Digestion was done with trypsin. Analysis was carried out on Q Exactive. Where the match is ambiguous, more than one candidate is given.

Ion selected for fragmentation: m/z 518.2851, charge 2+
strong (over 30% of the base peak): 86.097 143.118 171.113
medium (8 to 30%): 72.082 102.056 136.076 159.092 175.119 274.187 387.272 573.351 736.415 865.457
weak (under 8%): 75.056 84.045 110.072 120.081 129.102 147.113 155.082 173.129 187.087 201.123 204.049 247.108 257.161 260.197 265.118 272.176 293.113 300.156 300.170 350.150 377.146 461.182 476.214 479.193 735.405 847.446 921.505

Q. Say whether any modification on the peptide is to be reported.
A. Nope.

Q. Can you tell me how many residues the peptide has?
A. 8 residues long.

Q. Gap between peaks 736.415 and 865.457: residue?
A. Spacing 129.042 -> glutamate (E), residue mass 129.043.

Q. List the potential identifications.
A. GIEYWIVR [almost certain]

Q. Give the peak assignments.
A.
imm V 72.082
imm E-H2O 84.045
imm L/I 86.097
imm E 102.056
imm Y 136.076
a2 143.118
imm W 159.092
b2 171.113
y1 175.119
y2-NH3 257.161
int. EY-CO 265.118
int. WI-CO 272.176
y2 274.187
int. EY 293.113
b3 300.156
int. WI 300.170
int. YW 350.150
y3 387.272
int. EYW-H2O 461.182
int. EYW 479.193
y4 573.351
y5 736.415
y6-H2O 847.446
y6 865.457

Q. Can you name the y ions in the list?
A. y1, y2, y3, y4, y5 and y6.

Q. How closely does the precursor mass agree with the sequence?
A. The m/z calculates to 518.2847, so the error is +0.7 ppm.

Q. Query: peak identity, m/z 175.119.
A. m/z 175.119, ion y1, the last residue (R), charge 1+.

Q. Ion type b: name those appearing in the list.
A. b2 and b3.